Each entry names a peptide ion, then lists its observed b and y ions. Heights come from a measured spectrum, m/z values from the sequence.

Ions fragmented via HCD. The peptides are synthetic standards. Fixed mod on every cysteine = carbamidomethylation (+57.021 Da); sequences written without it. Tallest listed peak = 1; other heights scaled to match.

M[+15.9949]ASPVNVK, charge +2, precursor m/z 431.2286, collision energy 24
	147.113 : 0.122 [y(1)]
	219.080 : 0.959 [b(2)]
	246.181 : 0.163 [y(2)]
	278.676 : 0.122 [y(5)^2+]
	306.112 : 0.204 [b(3)]
	322.192 : 0.061 [y(6)^2+]
	360.224 : 0.265 [y(3)]
	459.293 : 0.061 [y(4)]
	556.345 : 1.000 [y(5)]
	616.276 : 0.041 [b(6)]
	643.377 : 1.000 [y(6)]
	714.414 : 0.306 [y(7)]

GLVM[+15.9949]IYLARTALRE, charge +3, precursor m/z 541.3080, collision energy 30
	148.060 : 0.060 [y(1)]
	171.113 : 0.190 [b(2)]
	270.181 : 0.110 [b(3)]
	408.738 : 0.040 [y(7)^2+]
	417.217 : 0.050 [b(4)]
	465.280 : 0.110 [y(8)^2+]
	488.283 : 0.010 [y(4)]
	530.301 : 0.030 [b(5)]
	546.812 : 0.420 [y(9)^2+]
	589.330 : 0.020 [y(5)]
	603.354 : 0.770 [y(10)^2+]
	676.871 : 1.000 [y(11)^2+]
	726.406 : 0.510 [y(12)^2+]

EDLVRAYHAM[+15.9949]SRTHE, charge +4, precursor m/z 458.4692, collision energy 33
	148.060 : 1.000 [y(1)]
	245.077 : 0.139 [b(2)]
	271.638 : 0.101 [y(4)^2+]
	285.119 : 0.139 [y(2)]
	315.154 : 0.089 [y(5)^2+]
	328.815 : 0.253 [y(8)^3+]
	386.167 : 0.063 [y(3)]
	388.671 : 0.101 [y(6)^2+]
	406.849 : 0.025 [y(10)^3+]
	424.190 : 0.658 [y(7)^2+]
	458.883 : 0.595 [y(11)^3+]
	491.905 : 0.684 [y(12)^3+]
	492.719 : 0.696 [y(8)^2+]
	516.253 : 0.038 [b(13)^3+]
	528.267 : 0.101 [b(9)^2+]
	529.600 : 0.759 [y(13)^3+]
	542.268 : 0.101 [y(4)]
	561.939 : 0.177 [b(14)^3+]
	567.942 : 0.570 [y(14)^3+]
	574.251 : 0.076 [y(9)^2+]
	609.770 : 0.089 [y(10)^2+]
	629.300 : 0.253 [y(5)]
	684.367 : 0.025 [b(6)]
	776.336 : 0.139 [y(6)]
	847.373 : 0.152 [y(7)]

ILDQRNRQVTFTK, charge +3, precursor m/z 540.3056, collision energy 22
	147.113 : 0.247 [y(1)]
	227.175 : 0.059 [b(2)]
	248.160 : 0.094 [y(2)]
	342.202 : 0.200 [b(3)]
	448.757 : 0.071 [b(7)^2+]
	497.277 : 0.035 [y(8)^2+]
	562.320 : 0.047 [b(9)^2+]
	575.328 : 0.035 [y(9)^2+]
	612.844 : 0.047 [b(10)^2+]
	639.357 : 0.482 [y(10)^2+]
	686.378 : 0.341 [b(11)^2+]
	696.871 : 0.082 [y(11)^2+]
	723.404 : 0.082 [y(6)]
	736.902 : 1.000 [b(12)^2+]
	753.413 : 0.047 [y(12)^2+]

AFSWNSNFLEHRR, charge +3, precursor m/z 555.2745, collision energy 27
	175.119 : 0.010 [y(1)]
	219.113 : 0.080 [b(2)]
	306.145 : 0.020 [b(3)]
	468.279 : 0.010 [y(3)]
	529.778 : 0.050 [y(8)^2+]
	586.800 : 0.210 [y(9)^2+]
	679.839 : 0.230 [y(10)^2+]
	723.355 : 1.000 [y(11)^2+]
	796.889 : 0.040 [y(12)^2+]

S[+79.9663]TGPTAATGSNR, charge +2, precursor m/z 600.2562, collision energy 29
	175.119 : 0.010 [y(1)]
	269.053 : 0.050 [b(2)]
	289.162 : 0.010 [y(2)]
	376.194 : 0.020 [y(3)]
	433.215 : 0.120 [y(4)]
	437.723 : 1.000 [y(9)^2+]
	466.233 : 0.080 [y(10)^2+]
	534.263 : 0.220 [y(5)]
	605.300 : 0.390 [y(6)]
	676.337 : 0.230 [y(7)]
	777.385 : 0.080 [y(8)]
	874.438 : 0.460 [y(9)]
	931.459 : 0.070 [y(10)]

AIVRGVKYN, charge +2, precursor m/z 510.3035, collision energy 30
	133.061 : 0.320 [y(1)]
	185.128 : 0.160 [b(2)]
	296.124 : 0.450 [y(2)]
	362.745 : 0.100 [b(7)^2+]
	424.219 : 0.120 [y(3)]
	440.298 : 0.080 [b(4)]
	444.277 : 0.920 [b(8)^2+]
	474.785 : 0.150 [y(8)^2+]
	580.309 : 0.060 [y(5)]
	596.388 : 0.370 [b(6)]
	724.483 : 1.000 [b(7)]
	835.478 : 0.190 [y(7)]
	887.546 : 0.180 [b(8)]

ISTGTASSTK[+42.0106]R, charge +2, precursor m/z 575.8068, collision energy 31
	175.119 : 0.100 [y(1)]
	201.123 : 0.230 [b(2)]
	345.224 : 0.060 [y(2)]
	359.193 : 0.020 [b(4)]
	396.714 : 0.040 [y(7)^2+]
	425.225 : 0.030 [y(8)^2+]
	446.272 : 0.140 [y(3)]
	460.240 : 0.020 [b(5)]
	475.749 : 0.080 [y(9)^2+]
	519.265 : 0.040 [y(10)^2+]
	533.304 : 0.360 [y(4)]
	620.336 : 1.000 [y(5)]
	691.373 : 0.730 [y(6)]
	792.421 : 0.410 [y(7)]
	849.442 : 0.710 [y(8)]
	950.490 : 0.710 [y(9)]
	1037.522 : 0.580 [y(10)]